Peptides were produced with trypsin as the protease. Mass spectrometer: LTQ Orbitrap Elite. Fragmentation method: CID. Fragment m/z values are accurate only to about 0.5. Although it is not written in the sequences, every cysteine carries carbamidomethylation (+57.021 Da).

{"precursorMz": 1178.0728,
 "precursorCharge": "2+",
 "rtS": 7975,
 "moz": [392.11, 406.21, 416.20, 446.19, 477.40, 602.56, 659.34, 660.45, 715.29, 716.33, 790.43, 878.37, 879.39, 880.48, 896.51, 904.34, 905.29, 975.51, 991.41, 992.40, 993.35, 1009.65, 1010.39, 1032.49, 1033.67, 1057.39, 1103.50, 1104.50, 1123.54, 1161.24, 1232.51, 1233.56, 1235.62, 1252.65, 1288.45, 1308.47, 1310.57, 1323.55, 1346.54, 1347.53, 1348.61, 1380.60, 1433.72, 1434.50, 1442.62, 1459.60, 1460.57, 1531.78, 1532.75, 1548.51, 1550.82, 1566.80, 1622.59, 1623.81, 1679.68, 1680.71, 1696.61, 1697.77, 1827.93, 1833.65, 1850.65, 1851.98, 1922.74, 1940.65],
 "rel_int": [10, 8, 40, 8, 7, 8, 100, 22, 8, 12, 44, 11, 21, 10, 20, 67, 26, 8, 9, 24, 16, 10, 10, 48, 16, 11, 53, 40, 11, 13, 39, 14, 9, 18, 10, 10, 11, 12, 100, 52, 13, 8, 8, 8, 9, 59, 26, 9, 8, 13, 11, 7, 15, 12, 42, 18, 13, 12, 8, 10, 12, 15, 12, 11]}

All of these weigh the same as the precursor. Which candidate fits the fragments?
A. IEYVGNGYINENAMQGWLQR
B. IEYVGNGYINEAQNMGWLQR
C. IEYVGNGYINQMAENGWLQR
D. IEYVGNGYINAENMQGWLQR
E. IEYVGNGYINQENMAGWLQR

B, which is IEYVGNGYINEAQNMGWLQR.

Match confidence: secure
Peak labels:
406.21 → b3
416.20 → y3
477.40 → a4
659.34 → y5
660.45 → y5 isotope
715.29 → b7-18
716.33 → b7-17
790.43 → y6
878.37 → b8-18
879.39 → b8-17
880.48 → b8-17 isotope
896.51 → b8
904.34 → y7
905.29 → y7 isotope
975.51 → y17^2+
991.41 → b9-18
992.40 → b9-17
993.35 → b9-17 isotope
1032.49 → y8
1033.67 → y8 isotope
1103.50 → y9
1104.50 → y9 isotope
1123.54 → b10
1232.51 → y10
1233.56 → y10 isotope
1252.65 → b11
1323.55 → b12
1346.54 → y11
1347.53 → y11 isotope
1433.72 → b13-18
1442.62 → y12-17
1459.60 → y12
1460.57 → y12 isotope
1622.59 → y13
1679.68 → y14
1680.71 → y14 isotope
1696.61 → b15
1697.77 → b15 isotope
1922.74 → b17-17